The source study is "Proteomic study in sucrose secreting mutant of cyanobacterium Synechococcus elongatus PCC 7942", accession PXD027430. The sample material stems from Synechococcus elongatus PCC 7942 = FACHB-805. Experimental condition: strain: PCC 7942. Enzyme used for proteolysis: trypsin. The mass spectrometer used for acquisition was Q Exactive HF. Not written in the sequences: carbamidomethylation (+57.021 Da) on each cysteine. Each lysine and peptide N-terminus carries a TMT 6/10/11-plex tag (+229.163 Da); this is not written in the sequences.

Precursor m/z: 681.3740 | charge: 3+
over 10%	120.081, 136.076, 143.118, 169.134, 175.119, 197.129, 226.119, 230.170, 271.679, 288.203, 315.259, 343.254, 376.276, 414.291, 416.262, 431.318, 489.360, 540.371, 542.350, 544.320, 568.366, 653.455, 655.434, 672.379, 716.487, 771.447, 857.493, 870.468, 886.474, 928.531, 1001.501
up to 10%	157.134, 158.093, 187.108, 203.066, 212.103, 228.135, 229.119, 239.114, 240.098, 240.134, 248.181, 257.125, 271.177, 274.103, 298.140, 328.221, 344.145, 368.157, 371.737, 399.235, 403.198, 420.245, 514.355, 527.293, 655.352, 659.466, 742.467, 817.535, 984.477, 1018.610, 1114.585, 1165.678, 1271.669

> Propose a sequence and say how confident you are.
#1 IAQLSDAIDDVQQQLR - almost certain, 99%

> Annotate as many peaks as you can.
175.119 y1, 288.203 y2, 416.262 y3, 544.320 y4, 672.379 y5, 771.447 y6, 886.474 y7, 1001.501 y8, 1114.585 y9, 343.254 b1, 414.291 b2, 542.350 b3, 655.434 b4, 742.467 b5, 857.493 b6, 928.531 b7, 1271.669 b10, 158.093 y1-NH3, 271.177 y2-NH3, 399.235 y3-NH3, 527.293 y4-NH3, 655.352 y5-NH3, 984.477 y8-NH3, 315.259 a1, 514.355 a3, 203.066 internal SD, 228.135 internal VQ, 229.119 internal ID, 257.125 internal QQ, 274.103 internal SDA, 344.145 internal IDD, 230.170 whole tag

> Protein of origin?
Gas vesicle protein (Synpcc7942_1253, Q31NT6), residues 66 to 81.

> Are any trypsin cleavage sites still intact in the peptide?
No missed sites.